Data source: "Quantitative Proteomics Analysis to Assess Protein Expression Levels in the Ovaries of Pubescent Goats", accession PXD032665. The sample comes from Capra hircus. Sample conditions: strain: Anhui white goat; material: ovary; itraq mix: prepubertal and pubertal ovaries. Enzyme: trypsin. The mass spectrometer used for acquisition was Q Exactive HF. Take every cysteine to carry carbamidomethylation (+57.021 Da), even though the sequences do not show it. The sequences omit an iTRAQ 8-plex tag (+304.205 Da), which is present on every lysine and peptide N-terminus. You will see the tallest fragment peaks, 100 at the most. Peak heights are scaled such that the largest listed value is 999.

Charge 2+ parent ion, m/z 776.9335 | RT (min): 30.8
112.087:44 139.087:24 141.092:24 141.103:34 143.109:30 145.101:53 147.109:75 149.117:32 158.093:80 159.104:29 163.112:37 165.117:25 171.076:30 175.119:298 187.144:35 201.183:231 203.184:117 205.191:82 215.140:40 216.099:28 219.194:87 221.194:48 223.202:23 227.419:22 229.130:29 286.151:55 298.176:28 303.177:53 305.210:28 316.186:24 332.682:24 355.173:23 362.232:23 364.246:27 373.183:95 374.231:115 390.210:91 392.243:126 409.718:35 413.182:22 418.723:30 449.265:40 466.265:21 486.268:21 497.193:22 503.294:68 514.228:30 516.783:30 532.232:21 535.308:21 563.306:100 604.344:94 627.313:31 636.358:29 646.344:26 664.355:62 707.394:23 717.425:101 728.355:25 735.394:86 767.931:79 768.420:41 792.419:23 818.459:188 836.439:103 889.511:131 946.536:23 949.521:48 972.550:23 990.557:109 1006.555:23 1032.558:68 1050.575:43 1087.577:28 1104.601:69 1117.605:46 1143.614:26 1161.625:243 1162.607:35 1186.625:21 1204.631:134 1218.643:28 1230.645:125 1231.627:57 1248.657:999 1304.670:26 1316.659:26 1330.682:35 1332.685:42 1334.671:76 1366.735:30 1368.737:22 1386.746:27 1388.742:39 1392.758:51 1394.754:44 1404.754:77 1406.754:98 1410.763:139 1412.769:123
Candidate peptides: {"SGNTATLTISGAR": "99%"}
Molecular formula: C57[13C]7H113N20[15N]O23 | Theoretical neutral mass: 1551.8523 Da | Mass error: +0.1 ppm | Intensity explained: 39% | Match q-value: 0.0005
Ions assigned: 112.087 is imm R-NH3, 158.093 is y(1)-NH3, 175.119 is y(1), 216.099 is int SGA, 229.130 is y(2)-NH3, 286.151 is y(3)-NH3, 298.176 is int TLT-H2O, 303.177 is y(3), 316.186 is int TLT, 364.246 is a(1), 373.183 is y(4)-NH3, 390.210 is y(4), 392.243 is b(1), 449.265 is b(2), 486.268 is y(5)-NH3, 503.294 is y(5), 535.308 is a(3), 563.306 is b(3), 604.344 is y(6), 636.358 is a(4), 646.344 is b(4)-H2O, 664.355 is b(4), 707.394 is a(5), 717.425 is y(7), 735.394 is b(5), 767.931 is p-H2O++, 768.420 is p-NH3++, 836.439 is b(6), 889.511 is y(9), 949.521 is b(7), 972.550 is y(10)-H2O, 990.557 is y(10), 1032.558 is b(8)-H2O, 1050.575 is b(8), 1087.577 is y(11)-NH3, 1104.601 is y(11), 1143.614 is y(12)-H2O, 1161.625 is y(12)